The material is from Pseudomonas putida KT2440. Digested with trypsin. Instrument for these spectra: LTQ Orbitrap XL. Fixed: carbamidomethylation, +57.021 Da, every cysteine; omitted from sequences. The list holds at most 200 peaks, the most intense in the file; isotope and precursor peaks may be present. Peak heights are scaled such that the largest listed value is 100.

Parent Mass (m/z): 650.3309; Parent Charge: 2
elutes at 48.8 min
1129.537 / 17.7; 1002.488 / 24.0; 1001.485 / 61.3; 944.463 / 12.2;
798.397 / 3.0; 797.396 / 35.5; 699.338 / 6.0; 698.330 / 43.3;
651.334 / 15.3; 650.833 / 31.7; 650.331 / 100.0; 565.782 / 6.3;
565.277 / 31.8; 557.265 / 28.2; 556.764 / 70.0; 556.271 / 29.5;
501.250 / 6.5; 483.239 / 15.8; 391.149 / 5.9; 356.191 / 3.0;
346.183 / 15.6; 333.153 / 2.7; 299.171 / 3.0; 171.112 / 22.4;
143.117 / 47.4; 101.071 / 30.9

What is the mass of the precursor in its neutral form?
First m/z − 1.00728, then × 2: 1298.647 Da.

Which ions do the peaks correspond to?
346.183 -> y3, 483.239 -> y4, 698.330 -> y6, 797.396 -> y7, 944.463 -> y8, 1001.485 -> y9, 501.250 -> y9 2+, 1129.537 -> y10, 565.277 -> y10 2+, 171.112 -> b2, 299.171 -> b3, 356.191 -> b4, 556.271 -> y10-H2O 2+, 556.764 -> y10-NH3 2+, 143.117 -> a2, 650.331 -> p 2+, 333.153 -> int QGF, 101.071 -> imm. Q, 557.265 -> y10-NH3 2+ M+1, 565.782 -> y10 2+ M+1, 650.833 -> p 2+ M+1, 651.334 -> p 2+ M+2, 699.338 -> y6 M+1, 798.397 -> y7 M+1, 1002.488 -> y9 M+1

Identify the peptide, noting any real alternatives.
AVQGFVSQHGNR
ID confidence: 0.99

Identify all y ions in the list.
y3, y4, y6, y7, y8, y9 and y10.

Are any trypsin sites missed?
Zero missed sites.

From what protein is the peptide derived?
Threonine synthase (thrC, Q88MU7), residues 454 to 465.

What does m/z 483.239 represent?
m/z 483.239 = y4; the last 4 residues (HGNR), charge 1+.